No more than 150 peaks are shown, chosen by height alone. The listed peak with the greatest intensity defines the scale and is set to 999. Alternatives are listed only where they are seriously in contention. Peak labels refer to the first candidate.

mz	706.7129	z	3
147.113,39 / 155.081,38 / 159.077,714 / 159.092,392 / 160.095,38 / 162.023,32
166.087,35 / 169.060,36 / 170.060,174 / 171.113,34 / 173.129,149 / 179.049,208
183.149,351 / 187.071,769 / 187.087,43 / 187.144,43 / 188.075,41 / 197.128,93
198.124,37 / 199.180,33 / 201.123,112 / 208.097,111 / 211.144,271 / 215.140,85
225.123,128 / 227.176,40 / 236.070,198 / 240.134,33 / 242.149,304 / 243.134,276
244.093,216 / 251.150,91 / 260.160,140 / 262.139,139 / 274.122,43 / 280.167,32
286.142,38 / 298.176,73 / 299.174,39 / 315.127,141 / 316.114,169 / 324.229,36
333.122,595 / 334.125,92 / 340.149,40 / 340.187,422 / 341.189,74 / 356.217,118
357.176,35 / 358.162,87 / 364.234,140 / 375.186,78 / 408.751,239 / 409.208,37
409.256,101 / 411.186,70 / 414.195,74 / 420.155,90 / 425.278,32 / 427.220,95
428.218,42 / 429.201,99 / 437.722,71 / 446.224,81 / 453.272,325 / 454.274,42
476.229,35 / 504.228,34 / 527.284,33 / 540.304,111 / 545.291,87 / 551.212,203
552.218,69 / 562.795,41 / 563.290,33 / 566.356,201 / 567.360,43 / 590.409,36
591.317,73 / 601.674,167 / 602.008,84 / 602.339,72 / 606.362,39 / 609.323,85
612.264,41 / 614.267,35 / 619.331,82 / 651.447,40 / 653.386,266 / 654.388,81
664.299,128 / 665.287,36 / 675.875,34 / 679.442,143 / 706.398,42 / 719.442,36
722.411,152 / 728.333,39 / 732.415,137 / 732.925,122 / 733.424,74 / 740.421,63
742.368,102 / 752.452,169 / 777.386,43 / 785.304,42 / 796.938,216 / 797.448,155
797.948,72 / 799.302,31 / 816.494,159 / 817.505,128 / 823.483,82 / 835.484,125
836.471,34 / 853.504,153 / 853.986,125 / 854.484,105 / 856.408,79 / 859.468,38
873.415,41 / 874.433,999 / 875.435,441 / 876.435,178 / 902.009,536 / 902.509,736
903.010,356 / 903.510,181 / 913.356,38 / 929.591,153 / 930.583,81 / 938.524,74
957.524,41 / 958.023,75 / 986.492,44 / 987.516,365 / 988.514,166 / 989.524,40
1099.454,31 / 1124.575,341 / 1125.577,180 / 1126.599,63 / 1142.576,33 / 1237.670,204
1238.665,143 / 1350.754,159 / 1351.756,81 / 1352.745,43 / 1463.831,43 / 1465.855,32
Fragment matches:
y1	147.113
y2	262.139
y4	551.212
y5	664.299
y6	777.386
y7	874.433
y7^2	437.722
y8	987.516
y9	1124.575
y9^2	562.795
y10	1237.670
y10^2	619.331
y11	1350.754
y11^2	675.875
y12	1463.831
y12^2	732.415
y13^2	796.938
y15^2	902.009
y15^3	601.674
b2	187.071
b3	316.114
b17^2	986.492
y3-H2O^2	187.087
y7-NH3^2	429.201
y16-H2O^2	957.524
y16-NH3^2	958.023
b2-H2O	169.060
a2	159.077
LPL internal	324.229
EPL internal	340.187
LEI internal	356.217
ILH internal	364.234
PLEI internal	453.272
PLEII internal	566.356
PLEIIL internal	679.442
PLLC(+57.02)ED internal	728.333
b2 M+1	188.075
EPL internal M+1	341.189
PLEI internal M+1	454.274
y4 M+1	552.218
PLEII internal M+1	567.360
y15^3 M+1	602.008
y15^3 M+2	602.339
y7 M+1	875.435
y7 M+2	876.435
y15^2 M+1	902.509
y15^2 M+2	903.010
y15^2 M+3	903.510
y8 M+1	988.514
y8 M+2	989.524
y9 M+1	1125.577
y10 M+1	1238.665
y11 M+1	1351.756
Interpretation: DAEPLEIILHLPLLC(+57.02)EDK (0.99)
Modified residues: carbamidomethylation on C15; Matched intensity: 52%; From protein: NHP2-like protein 1 (SNU13, P55769); Protein's organism: Homo sapiens; Neutral mass: 2117.117 Da

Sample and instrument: The sample comes from Homo sapiens. The method of fragmentation was HCD.